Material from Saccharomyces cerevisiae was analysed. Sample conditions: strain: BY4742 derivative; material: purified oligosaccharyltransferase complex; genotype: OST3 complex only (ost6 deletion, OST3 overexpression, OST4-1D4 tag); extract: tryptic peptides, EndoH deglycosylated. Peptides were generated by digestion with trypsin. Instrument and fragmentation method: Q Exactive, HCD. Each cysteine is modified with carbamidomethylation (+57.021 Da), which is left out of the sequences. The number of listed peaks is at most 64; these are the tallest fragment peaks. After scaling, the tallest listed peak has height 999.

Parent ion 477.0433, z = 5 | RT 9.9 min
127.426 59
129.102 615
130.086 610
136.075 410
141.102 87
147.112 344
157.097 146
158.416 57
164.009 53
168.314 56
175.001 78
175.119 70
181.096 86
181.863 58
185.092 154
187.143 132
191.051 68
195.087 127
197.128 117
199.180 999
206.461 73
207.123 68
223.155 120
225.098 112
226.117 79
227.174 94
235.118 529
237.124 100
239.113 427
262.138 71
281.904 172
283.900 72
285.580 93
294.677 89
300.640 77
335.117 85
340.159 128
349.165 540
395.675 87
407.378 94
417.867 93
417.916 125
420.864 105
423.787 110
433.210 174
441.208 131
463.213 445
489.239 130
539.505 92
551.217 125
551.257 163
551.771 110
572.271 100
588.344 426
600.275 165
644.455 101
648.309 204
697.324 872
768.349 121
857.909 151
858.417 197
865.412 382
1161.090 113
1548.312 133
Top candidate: IITTHTPHSSKEPSPAPHSNDK [90%]
Modified residues: none
Elemental formula: C102H161N31O35
Precursor error: +1.3 ppm
Explained intensity: 63%
Bonds covered: 8 of 21
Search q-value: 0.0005
Protein's organism: Saccharomyces cerevisiae
Neutral mass: 2380.180 Da
Order not fixed by the main ion series: T3-T6, P7-S14, P15-A16, S19-N20
Fragment matches: 147.112 is y1 | 262.138 is y2 | 463.213 is y4 | 600.275 is y5 | 300.640 is y5²⁺ | 697.324 is y6 | 349.165 is y6²⁺ | 865.412 is y8 | 433.210 is y8²⁺ | 857.909 is y16²⁺ | 572.271 is y16³⁺ | 227.174 is b2 | 129.102 is y1-H2O | 130.086 is y1-NH3 | 340.159 is y6-H2O²⁺ | 199.180 is a2 | 157.097 is internal-PS-CO | 185.092 is internal-PS | 207.123 is internal-PH-CO | 225.098 is internal-HS | 235.118 is internal-PH | 239.113 is internal-TH | 441.208 is internal-TTHT | 551.217 is internal-PHSND | 858.417 is y16²⁺ iso1